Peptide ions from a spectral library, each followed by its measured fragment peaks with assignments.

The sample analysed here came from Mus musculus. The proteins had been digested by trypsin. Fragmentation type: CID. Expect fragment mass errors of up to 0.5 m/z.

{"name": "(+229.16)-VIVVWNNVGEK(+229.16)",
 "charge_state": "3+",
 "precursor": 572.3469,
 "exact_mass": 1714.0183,
 "peaks": [[229.2,1],[301.2,2,"a1+"],[328.2,1],[331.2,2],[376.3,26,"y1+"],[377.3,1,"y1+ isotope"],[388.3,4,"y5++"],[398.2,2],[400.2,1],[413.8,3,"b5++"],[415.2,3],[442.3,2,"b2+"],[445.3,3,"y6++"],[470.8,5,"b6++"],[497.2,4],[505.3,10,"y2+"],[514.1,6],[519.1,4],[527.9,63,"b7++"],[529.5,2],[538.5,4,"y7++"],[541.4,8,"b3+"],[544.3,7,"y3-H2O+"],[546.2,2],[554.7,15],[560.8,13],[562.2,100,"y3+"],[563.4,13,"y3+ isotope"],[566.5,32,"precursor-H2O+++"],[567.2,2],[577.4,68,"b8++"],[597.2,3],[605.9,16,"b9++"],[613.2,2],[640.4,25,"b4+"],[661.6,14],[670.4,14,"b10++"],[775.4,3,"y5+"],[826.4,10,"b5+"],[874.3,2],[940.4,4,"b6+"],[1054.5,6,"b7+"],[1055.6,2,"b7+ isotope"]]}
P(correct): 99%

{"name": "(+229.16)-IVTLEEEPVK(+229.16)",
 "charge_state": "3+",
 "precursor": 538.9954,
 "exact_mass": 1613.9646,
 "peaks": [[169.1,2],[197.1,1],[230.1,2],[241.2,1],[259.1,7],[260.1,1],[286.8,84,"y3++"],[287.8,4],[342.1,2],[351.4,8,"y4++"],[376.2,18,"y1+"],[377.2,5,"y1+ isotope"],[382.1,1],[388.1,2],[393.3,5,"b5++"],[406.9,3],[415.8,5,"y5++"],[442.1,1],[457.9,27,"b6++"],[464.1,1],[475.3,8,"y2+"],[476.2,2,"y2+ isotope"],[481.5,1],[501.1,1],[501.9,2],[504.8,1],[508.2,2],[509.1,1],[512.0,1],[513.0,3],[513.7,2],[517.6,2],[518.3,4],[520.9,2],[521.5,2],[522.4,100,"b7++"],[523.9,2],[525.7,2],[526.7,5],[527.4,2],[528.2,1],[530.5,1],[532.9,4,"precursor-H2O+++"],[533.5,2],[556.6,1],[571.0,7],[572.3,57,"y3+"],[573.3,22,"y3+ isotope"],[574.2,4],[602.1,1],[620.5,7],[656.3,5,"b4+"],[657.4,2,"b4+ isotope"],[695.8,2],[701.3,2,"y4+"],[752.2,8],[785.3,10,"b5+"],[786.4,7],[914.3,7,"b6+"],[915.3,4,"b6+ isotope"],[916.3,1],[1043.4,21,"b7+"],[1044.4,18,"b7+ isotope"],[1045.4,3]]}
P(correct): 99%